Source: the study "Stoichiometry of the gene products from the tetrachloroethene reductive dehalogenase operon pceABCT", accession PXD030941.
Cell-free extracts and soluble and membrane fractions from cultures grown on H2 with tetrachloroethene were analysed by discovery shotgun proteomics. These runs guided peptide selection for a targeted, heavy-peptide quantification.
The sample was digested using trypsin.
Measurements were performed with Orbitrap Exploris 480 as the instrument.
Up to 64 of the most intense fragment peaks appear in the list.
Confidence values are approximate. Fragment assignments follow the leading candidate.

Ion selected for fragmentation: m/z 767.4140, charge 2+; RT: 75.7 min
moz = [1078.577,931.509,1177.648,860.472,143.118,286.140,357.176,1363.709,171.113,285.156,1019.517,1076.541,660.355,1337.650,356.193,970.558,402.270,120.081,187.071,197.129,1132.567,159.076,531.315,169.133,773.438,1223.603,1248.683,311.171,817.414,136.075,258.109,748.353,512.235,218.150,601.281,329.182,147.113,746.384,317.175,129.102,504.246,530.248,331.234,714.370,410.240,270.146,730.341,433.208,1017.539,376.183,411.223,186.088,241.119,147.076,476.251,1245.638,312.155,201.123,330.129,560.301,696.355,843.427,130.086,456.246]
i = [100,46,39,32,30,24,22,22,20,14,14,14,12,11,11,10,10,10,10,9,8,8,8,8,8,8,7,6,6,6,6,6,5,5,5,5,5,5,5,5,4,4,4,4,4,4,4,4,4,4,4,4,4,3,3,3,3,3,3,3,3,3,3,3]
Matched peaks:
120.081	immonium F
129.102	y1-H2O
130.086	y1-NH3
143.118	a2
147.113	y1
159.076	int(AS)
171.113	b2
187.071	int(N(+0.98)A)
201.123	y2-NH3
218.150	y2
286.140	b3
329.182	a4
330.129	int(EEA)
331.234	y3
357.176	b4
402.270	y4
433.208	int(N(+0.98)AVF)
456.246	b5
531.315	y5
660.355	y6
773.438	y7
860.472	y8
931.509	y9
1078.577	y10
1177.648	y11
1248.683	y12
1363.709	y13
Candidate peptides:
  AVN(+0.98)AVFASIEEALAK (high)
PTMs: deamidation on N3 | Monoisotopic mass: 1532.8086 Da | Mass error: +3.1 ppm | Share of listed intensity explained: 67% | Bond coverage: 13 of 14 | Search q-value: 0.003 | Observed mass: 1532.813 Da | Order not shown by the fragments: A1-V2